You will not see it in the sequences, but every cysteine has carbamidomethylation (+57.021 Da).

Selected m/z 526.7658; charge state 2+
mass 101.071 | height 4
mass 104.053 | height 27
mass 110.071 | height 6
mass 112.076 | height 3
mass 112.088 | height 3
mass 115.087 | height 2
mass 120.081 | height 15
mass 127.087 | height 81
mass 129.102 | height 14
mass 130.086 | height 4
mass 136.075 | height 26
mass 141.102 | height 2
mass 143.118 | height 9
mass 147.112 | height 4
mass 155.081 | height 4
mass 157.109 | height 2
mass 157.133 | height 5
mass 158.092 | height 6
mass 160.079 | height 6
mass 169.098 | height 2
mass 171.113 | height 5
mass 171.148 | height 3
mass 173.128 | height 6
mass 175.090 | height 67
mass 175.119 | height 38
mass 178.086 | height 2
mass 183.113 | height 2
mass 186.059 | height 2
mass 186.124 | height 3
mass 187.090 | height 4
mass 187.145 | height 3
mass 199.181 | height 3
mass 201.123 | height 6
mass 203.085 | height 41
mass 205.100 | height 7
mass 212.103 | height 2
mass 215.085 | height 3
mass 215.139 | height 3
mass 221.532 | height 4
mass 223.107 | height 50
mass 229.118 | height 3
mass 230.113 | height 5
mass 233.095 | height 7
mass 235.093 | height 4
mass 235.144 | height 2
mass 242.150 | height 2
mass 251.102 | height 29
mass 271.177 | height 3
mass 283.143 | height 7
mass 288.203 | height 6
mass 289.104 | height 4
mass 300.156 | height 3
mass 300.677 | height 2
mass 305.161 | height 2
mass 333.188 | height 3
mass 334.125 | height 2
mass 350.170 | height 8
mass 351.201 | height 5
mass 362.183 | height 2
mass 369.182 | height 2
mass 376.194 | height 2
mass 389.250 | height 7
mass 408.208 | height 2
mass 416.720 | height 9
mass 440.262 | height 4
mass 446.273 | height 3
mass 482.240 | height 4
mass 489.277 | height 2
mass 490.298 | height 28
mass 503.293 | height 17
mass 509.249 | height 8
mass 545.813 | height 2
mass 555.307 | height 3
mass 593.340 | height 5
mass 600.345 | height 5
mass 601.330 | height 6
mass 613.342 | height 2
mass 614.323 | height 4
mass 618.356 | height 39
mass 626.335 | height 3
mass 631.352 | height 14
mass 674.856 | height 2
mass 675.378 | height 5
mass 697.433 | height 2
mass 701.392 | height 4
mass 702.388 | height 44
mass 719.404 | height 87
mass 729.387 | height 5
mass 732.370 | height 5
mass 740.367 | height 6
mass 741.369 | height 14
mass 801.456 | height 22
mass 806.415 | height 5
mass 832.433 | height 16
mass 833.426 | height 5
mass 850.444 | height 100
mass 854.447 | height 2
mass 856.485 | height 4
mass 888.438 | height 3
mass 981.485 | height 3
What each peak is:
y1+ +R	175.119
y2+ +L	288.203
y3+ +T	389.250
y4+ +T	490.298
y5+ +Q	618.356
y6+ +T	719.404
y7+ +M	850.444
y8+ +M	981.485
b2+ +AM	203.085
b3+ +M	334.125
y1-H2O+	157.109
y1-NH3+	158.092
y2-NH3+	271.177
y5-H2O+	600.345
y5-NH3+	601.330
y5-H2O++	300.677
y6-H2O+	701.392
y6-H2O++	351.201
y7-H2O+	832.433
y7-H2O++	416.720
y8-H2O++	482.240
a2+	175.090
internal-TL-CO	187.145
internal-MT-CO	205.100
internal-TQ-H2O	212.103
internal-MT-H2O	215.085
internal-TL	215.139
internal-TQ	230.113
internal-MT	233.095
Imm-Q	101.071
Imm-M	104.053
Imm-R-NH3	112.088
Peptide candidates: {"AMMTQTTLR": "high, 99%"}
Elemental formula: C42H77N13O14S2; Calculated mass: 1051.5154 Da; Mass error: +1.5 ppm; Matched intensity: 50%; Bond coverage: 8 of 8; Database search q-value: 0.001

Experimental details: Sample conditions: organism: Homo sapiens; material: ancient dental calculus; protein fraction: insoluble (GuHCl). The peptides result from digestion with trypsin.